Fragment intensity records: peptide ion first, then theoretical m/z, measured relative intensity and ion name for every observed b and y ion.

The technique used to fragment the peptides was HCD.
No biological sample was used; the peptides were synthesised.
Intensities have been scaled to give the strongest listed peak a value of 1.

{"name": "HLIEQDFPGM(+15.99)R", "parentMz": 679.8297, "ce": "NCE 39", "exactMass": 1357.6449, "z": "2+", "peaks": [[175.119, 0.21, "y1"], [251.150, 1.00, "b2"], [364.234, 0.12, "b3"], [476.229, 0.05, "y4"], [493.277, 0.05, "b4"], [621.336, 0.01, "b5"], [623.297, 0.09, "y5"], [736.362, 0.07, "b6"], [866.383, 0.01, "y7"], [883.431, 0.02, "b7"], [995.425, 0.01, "y8"], [1108.509, 0.04, "y9"]]}

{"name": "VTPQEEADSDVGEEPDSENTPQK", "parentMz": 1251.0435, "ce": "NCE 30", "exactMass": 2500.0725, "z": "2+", "peaks": [[147.113, 0.06, "y1"], [372.224, 0.62, "y3"], [473.272, 0.14, "y4"], [587.315, 0.11, "y5"], [684.320, 0.09, "b6"], [716.357, 0.08, "y6"], [803.389, 0.29, "y7"], [1015.469, 1.00, "y9"], [1144.512, 0.33, "y10"], [1150.985, 0.86, "y21(2+)"], [1171.511, 0.11, "b11"], [1273.554, 0.13, "y11"], [1330.576, 0.77, "y12"], [1429.644, 0.27, "y13"], [1544.671, 0.14, "y14"], [1631.703, 0.26, "y15"], [1746.730, 0.10, "y16"], [1817.767, 0.11, "y17"]]}

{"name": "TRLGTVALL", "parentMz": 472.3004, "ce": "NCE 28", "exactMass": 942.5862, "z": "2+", "peaks": [[132.102, 0.19, "y1"], [245.186, 0.17, "y2"], [258.156, 0.01, "b2"], [314.692, 0.03, "b6(2+)"], [316.223, 0.01, "y3"], [350.211, 0.08, "b7(2+)"], [371.240, 0.01, "b3"], [406.753, 0.01, "b8(2+)"], [428.262, 0.01, "b4"], [529.309, 0.04, "b5"], [628.378, 0.22, "b6"], [699.415, 1.00, "b7"], [812.499, 0.41, "b8"]]}